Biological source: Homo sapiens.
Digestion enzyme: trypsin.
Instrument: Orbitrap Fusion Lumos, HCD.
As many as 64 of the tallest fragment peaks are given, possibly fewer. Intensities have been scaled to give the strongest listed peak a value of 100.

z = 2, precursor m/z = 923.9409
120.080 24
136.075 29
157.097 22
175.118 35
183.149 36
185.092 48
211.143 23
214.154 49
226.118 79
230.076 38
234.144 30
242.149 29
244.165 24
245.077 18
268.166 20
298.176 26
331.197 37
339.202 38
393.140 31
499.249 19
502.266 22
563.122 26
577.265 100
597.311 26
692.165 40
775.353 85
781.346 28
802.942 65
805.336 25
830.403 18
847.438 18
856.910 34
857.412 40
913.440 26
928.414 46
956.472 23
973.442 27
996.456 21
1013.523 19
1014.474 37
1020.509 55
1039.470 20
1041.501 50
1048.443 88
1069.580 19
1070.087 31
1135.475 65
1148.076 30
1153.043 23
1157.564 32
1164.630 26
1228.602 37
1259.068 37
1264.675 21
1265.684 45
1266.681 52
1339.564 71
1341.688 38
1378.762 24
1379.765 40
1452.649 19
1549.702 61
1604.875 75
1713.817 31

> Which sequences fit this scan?
SPLPLGFSPVC(cam)DPMDSK (very strong, 99%)

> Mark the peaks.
{"y2": 234.14, "y5": 577.27, "y9": 1048.44, "y10": 1135.48, "y12": 1339.56, "y13": 1452.65, "y14": 1549.70, "y14 2+": 775.35, "b2": 185.09, "b3": 298.18, "a2": 157.10, "internal-PLG": 268.17, "internal-PLGFS": 502.27, "imm F": 120.08}

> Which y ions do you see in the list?
y2, y5, y9, y10, y12, y13 and y14.

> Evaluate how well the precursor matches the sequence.
A theoretical m/z of 923.9393 puts the error at +1.7 ppm.